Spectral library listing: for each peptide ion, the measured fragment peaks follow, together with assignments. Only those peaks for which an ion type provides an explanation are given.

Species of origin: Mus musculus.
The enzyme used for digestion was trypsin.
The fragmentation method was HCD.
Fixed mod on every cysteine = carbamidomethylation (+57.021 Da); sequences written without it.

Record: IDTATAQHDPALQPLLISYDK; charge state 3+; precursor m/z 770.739
101.071; 29 = immonium Q
110.071; 8 = immonium H
129.102; 12 = y1-H2O
130.086; 6 = y1-NH3
136.076; 6 = immonium Y
145.097; 4 = TA-CO internal
147.113; 14 = y1
169.097; 5 = PA internal
173.092; 6 = TA internal
183.149; 18 = PL-CO internal
199.180; 4 = LL-CO internal
201.123; 18 = a2
211.144; 20 = PL internal
217.082; 4 = DT internal
227.175; 3 = LL internal
229.118; 32 = b2
242.150; 8 = LQ internal
253.093; 10 = HD internal
262.140; 12 = y2
312.155; 7 = b3-H2O
324.228; 19 = PLL internal
330.166; 10 = b3
381.152; 4 = QHD internal
383.191; 5 = b4-H2O
410.239; 4 = PALQ internal
421.183; 4 = HDPA internal
425.202; 10 = y3
437.312; 5 = PLLI internal
452.189; 5 = AQHD internal
474.773; 18 = y8(2+)
477.220; 4 = b9(2+)
512.235; 39 = y4
516.741; 4 = b10-H2O(2+)
524.343; 5 = PLLIS internal
529.797; 8 = y9-H2O(2+)
552.259; 7 = b11-H2O(2+)
561.263; 6 = b11(2+)
625.319; 24 = y5
738.404; 25 = y6
805.432; 3 = y14(2+)
838.403; 4 = b8
851.489; 11 = y7
935.421; 5 = b9-H2O
948.540; 100 = y8
953.432; 22 = b9
1041.548; 5 = y19(2+)
1058.586; 3 = y9-H2O
1059.573; 12 = y9-NH3
1076.600; 8 = y9
1093.523; 3 = a11
1099.060; 4 = y20(2+)
1103.511; 5 = b11-H2O
1121.520; 31 = b11
1189.684; 3 = y10
1206.607; 3 = a12
1216.598; 3 = b12-H2O
1234.607; 17 = b12
1357.774; 15 = y12
1362.662; 9 = b13
Certainty: very strong, 99%